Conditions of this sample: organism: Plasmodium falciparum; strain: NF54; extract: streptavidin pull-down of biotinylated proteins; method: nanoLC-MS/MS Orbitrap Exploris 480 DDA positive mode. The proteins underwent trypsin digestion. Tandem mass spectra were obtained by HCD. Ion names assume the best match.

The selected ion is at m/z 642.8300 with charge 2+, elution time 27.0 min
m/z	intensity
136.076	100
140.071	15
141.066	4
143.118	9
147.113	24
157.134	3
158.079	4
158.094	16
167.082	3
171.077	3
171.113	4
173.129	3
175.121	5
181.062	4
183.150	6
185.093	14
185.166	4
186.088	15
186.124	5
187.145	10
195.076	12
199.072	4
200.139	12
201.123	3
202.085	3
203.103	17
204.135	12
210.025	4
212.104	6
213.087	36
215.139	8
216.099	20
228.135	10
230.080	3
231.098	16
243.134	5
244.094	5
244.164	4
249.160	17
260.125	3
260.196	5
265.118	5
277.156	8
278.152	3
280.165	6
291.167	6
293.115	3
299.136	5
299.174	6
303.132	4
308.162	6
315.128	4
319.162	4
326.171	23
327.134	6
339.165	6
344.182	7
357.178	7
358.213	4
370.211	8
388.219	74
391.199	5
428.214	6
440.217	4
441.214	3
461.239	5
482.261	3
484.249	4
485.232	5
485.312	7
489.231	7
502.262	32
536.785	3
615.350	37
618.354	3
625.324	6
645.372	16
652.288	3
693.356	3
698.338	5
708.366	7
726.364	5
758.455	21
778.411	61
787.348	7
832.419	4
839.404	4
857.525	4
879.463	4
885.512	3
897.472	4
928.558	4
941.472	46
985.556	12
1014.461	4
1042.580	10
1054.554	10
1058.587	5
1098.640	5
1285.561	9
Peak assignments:
y1 +K	147.113
y2 +G	204.135
y3 +S	291.167
y4 +P	388.219
y5 +N	502.262
y6 +L	615.350
y7 +Y	778.411
y8 +Y	941.472
y9 +L	1054.554
b2 +ET	231.098
b3 +L	344.182
y2-H2O	186.124
y4-H2O	370.211
y5-H2O	484.249
y5-NH3	485.232
y6-H2O 2+	299.174
b2-H2O	213.087
b3-H2O	326.171
b4-H2O	489.231
a2	203.103
int(PS-H2O)	167.082
int(PS)	185.093
int(TL-CO)	187.145
int(LN-CO)	200.139
int(NP)	212.104
int(TL)	215.139
int(LN)	228.135
int(LY-CO)	249.160
int(LY)	277.156
int(NPS)	299.136
int(YY)	327.134
int(YLN)	391.199
int(LYY)	440.217
immonium Y	136.076
Leading candidate: ETLYYLNPSGK
Estimated confidence: confident
Runners-up: none
Modifications: none; Bond coverage: 9 of 10; Observed mass: 1283.645 Da